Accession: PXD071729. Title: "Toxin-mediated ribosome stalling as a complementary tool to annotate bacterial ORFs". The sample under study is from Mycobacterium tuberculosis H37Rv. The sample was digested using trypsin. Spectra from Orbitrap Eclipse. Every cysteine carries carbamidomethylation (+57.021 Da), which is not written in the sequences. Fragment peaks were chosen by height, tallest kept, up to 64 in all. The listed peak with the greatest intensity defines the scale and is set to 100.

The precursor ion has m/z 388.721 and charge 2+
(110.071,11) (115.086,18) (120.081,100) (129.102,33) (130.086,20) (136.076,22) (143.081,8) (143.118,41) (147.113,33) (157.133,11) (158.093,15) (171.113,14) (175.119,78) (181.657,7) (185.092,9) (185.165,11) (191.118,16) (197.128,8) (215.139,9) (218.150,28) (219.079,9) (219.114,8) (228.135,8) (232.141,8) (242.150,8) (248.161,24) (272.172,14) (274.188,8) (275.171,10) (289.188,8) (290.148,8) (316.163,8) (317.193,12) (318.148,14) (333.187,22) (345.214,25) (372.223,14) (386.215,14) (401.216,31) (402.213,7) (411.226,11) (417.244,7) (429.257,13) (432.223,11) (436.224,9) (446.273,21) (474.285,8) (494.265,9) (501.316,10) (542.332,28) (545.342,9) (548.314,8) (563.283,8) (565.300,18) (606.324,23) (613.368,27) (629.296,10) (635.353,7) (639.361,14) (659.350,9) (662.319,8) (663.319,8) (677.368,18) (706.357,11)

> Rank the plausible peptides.
VAGIM[Oxidation]AAK
Assignment confidence: 0.99

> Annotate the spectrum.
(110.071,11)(unassigned) (115.086,18)(unassigned) (120.081,100)(unassigned) (129.102,33)(y1-H2O) (130.086,20)(y1-NH3) (136.076,22)(unassigned) (143.081,8)(unassigned) (143.118,41)(a2) (147.113,33)(y1) (157.133,11)(unassigned) (158.093,15)(unassigned) (171.113,14)(b2) (175.119,78)(unassigned) (181.657,7)(unassigned) (185.092,9)(unassigned) (185.165,11)(unassigned) (191.118,16)(unassigned) (197.128,8)(unassigned) (215.139,9)(unassigned) (218.150,28)(y2) (219.079,9)(unassigned) (219.114,8)(unassigned) (228.135,8)(b3) (232.141,8)(unassigned) (242.150,8)(unassigned) (248.161,24)(unassigned) (272.172,14)(unassigned) (274.188,8)(unassigned) (275.171,10)(unassigned) (289.188,8)(y3) (290.148,8)(unassigned) (316.163,8)(unassigned) (317.193,12)(unassigned) (318.148,14)(unassigned) (333.187,22)(unassigned) (345.214,25)(unassigned) (372.223,14)(y4-CH4SO) (386.215,14)(unassigned) (401.216,31)(unassigned) (402.213,7)(unassigned) (411.226,11)(unassigned) (417.244,7)(unassigned) (429.257,13)(unassigned) (432.223,11)(unassigned) (436.224,9)(y4) (446.273,21)(unassigned) (474.285,8)(unassigned) (494.265,9)(unassigned) (501.316,10)(unassigned) (542.332,28)(y6-CH4SO) (545.342,9)(unassigned) (548.314,8)(unassigned) (563.283,8)(unassigned) (565.300,18)(unassigned) (606.324,23)(y6) (613.368,27)(y7-CH4SO) (629.296,10)(unassigned) (635.353,7)(unassigned) (639.361,14)(unassigned) (659.350,9)(unassigned) (662.319,8)(unassigned) (663.319,8)(unassigned) (677.368,18)(y7) (706.357,11)(unassigned)

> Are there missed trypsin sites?
None.

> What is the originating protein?
Cyclic pyranopterin monophosphate synthase 2 (moaC2, P9WJR7), residues 71 to 78.

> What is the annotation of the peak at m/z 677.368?
The ion y7 accounts for m/z 677.368: the last 7 residues (AGIMAAK), charge 1+.